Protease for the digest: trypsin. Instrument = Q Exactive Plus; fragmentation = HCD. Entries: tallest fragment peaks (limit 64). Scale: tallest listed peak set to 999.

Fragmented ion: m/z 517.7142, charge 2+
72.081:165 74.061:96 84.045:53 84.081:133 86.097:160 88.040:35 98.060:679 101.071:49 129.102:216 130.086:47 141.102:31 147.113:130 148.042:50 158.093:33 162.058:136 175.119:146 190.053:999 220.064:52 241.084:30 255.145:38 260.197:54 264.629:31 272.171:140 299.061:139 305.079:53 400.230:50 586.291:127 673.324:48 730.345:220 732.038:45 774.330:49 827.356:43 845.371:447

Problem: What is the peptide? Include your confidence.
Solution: [Acetyl]-M[Oxidation]DGSGEQPR
Probability: 99%

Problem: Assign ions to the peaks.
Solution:
190.053  b1
845.371  y8
730.345  y7
175.119  y1
272.171  y2
162.058  a1
586.291  y5
84.045  imm(E-H2O)
305.079  b2
400.230  y3
101.071  imm(Q)
673.324  y6
827.356  y8-H2O
255.145  y2-NH3
88.040  imm(D)
158.093  y1-NH3

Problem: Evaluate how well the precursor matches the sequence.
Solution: Since the calculated m/z is 517.7140, the error works out to +0.4 ppm.